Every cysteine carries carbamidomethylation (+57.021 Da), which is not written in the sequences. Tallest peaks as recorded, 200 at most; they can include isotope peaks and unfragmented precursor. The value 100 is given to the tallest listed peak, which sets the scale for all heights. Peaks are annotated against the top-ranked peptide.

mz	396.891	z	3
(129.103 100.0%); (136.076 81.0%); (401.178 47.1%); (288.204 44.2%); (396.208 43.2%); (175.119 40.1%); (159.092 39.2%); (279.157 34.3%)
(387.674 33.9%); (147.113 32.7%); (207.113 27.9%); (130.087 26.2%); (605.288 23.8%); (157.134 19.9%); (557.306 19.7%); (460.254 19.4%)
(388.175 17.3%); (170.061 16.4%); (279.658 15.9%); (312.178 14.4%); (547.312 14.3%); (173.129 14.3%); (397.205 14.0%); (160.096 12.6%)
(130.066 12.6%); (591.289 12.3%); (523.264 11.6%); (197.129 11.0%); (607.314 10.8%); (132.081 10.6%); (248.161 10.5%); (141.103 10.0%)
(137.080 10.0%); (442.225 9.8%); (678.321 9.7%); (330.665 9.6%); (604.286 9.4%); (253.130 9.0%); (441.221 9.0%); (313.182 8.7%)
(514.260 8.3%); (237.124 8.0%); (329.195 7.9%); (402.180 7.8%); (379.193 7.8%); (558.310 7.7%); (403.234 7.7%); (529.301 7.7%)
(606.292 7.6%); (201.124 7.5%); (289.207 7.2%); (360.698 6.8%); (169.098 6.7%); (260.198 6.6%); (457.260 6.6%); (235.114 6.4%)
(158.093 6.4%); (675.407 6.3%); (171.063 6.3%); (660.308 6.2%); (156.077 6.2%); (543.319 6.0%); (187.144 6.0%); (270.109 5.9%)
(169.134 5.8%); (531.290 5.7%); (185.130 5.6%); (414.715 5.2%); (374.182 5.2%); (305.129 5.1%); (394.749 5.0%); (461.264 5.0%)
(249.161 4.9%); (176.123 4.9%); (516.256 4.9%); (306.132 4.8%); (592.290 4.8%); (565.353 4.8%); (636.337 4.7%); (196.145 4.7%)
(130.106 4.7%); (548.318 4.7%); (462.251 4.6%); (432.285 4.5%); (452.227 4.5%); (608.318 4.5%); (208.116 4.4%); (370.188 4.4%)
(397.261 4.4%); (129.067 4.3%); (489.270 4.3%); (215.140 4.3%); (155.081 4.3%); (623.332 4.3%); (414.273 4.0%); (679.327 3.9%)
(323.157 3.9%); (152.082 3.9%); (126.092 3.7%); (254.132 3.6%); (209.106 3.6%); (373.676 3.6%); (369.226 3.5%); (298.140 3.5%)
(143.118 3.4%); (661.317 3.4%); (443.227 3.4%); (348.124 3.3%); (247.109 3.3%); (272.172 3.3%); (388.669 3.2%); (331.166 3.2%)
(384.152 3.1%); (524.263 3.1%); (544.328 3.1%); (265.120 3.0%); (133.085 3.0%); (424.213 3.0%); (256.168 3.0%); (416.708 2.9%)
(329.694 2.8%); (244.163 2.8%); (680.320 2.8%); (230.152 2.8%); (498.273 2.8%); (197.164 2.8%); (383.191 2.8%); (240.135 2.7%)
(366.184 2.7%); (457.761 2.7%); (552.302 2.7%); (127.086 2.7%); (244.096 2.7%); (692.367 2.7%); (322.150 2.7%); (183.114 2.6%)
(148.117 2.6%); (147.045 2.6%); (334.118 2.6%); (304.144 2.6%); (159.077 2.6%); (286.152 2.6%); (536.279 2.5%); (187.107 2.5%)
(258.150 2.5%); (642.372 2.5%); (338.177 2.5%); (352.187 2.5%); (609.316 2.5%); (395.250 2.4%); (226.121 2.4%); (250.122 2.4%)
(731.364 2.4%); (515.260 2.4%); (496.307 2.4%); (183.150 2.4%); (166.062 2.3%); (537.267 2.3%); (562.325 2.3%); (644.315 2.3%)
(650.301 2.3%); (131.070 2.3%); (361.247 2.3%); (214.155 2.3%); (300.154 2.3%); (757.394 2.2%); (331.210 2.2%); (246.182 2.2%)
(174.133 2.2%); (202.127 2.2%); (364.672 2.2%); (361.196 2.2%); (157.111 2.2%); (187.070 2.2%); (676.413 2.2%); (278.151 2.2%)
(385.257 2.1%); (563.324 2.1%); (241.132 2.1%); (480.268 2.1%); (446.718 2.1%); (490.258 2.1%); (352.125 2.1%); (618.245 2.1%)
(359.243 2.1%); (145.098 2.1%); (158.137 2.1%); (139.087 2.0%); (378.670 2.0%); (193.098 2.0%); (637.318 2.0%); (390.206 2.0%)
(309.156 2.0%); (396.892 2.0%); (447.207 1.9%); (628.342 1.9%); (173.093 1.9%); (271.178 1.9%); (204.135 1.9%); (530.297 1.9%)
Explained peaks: y1 +K at 147.113, y2 +T at 248.161, y3 +L at 361.247, y4 +A at 432.285, y5 +D at 547.312, y6 +K at 675.407, y7^2+ +L at 394.749, b2 +RE at 286.152, b3 +D at 401.178, b4 +L at 514.260, b6 +KD at 757.394, b6^2+ at 379.193, b7^2+ +A at 414.715, y1-H2O at 129.103, y1-NH3 at 130.087, y2-H2O at 230.152, y4-H2O at 414.273, y5-H2O at 529.301, b3-NH3 at 384.152, b6-H2O^2+ at 370.188, b8-H2O^2+ at 462.251, precursor^3+ at 396.892, y1-H2O isotope at 130.106, y1 isotope at 148.117, y7^2+ isotope at 395.250, b3 isotope at 402.180, b4 isotope at 515.260, y5 isotope at 548.318, y6 isotope at 676.413
Possible identities:
1. REDLKDALTK, probability 99%
PTMs: none; Molecular formula: C50H89N15O18; Calculated monoisotopic mass: 1187.6510 Da; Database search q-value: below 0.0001; Protein match: La protein homolog (A0A8R1WIK7); Residues: 261-270; Protein's organism: Bombyx mori; Precursor neutral mass: 1187.651 Da; Order not shown by the fragments: R1-E2

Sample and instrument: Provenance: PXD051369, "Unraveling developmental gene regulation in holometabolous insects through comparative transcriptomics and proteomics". The material is from Bombyx mori. Sample conditions: material: whole animal; time: pupa, day 3 post-pupation; stage: pupa. The peptides come from proteins digested with trypsin. Mass spectrometer: Orbitrap Exploris 480. Fragmentation method: HCD.